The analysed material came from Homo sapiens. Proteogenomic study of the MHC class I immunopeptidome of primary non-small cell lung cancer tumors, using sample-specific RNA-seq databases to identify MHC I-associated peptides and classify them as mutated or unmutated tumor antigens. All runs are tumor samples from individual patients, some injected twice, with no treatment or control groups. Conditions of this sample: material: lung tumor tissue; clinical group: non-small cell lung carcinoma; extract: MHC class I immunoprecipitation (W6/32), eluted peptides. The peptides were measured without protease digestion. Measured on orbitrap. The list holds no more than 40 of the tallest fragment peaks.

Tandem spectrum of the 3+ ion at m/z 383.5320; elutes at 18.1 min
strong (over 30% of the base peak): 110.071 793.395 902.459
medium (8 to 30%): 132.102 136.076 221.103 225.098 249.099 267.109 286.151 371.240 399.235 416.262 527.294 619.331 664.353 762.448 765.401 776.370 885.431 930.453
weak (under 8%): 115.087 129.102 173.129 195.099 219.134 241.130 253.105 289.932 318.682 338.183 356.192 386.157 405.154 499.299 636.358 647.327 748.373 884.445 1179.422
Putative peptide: RELQHEHSL - 0.99
Mods: none
Share of listed intensity explained: 73%
Protein match: Protocadherin Fat 1 (FAT1, Q14517)
Protein positions: 885-893
Organism: Homo sapiens
Measured neutral mass: 1147.574 Da
Order not shown by the fragments: R1-E2
Explained peaks:
m/z 110.07: Imm-H
m/z 132.10: y1
m/z 219.13: y2
m/z 225.10: internal HS
m/z 249.10: internal HE-H2O
m/z 267.11: internal HE
m/z 286.15: b2
m/z 338.18: y3-H2O
m/z 356.19: y3
m/z 371.24: a3
m/z 399.24: b3
m/z 499.30: a4
m/z 527.29: b4
m/z 636.36: a5
m/z 647.33: b5-NH3
m/z 664.35: b5
m/z 765.40: a6
m/z 776.37: b6-NH3
m/z 793.40: b6
m/z 902.46: a7
m/z 930.45: b7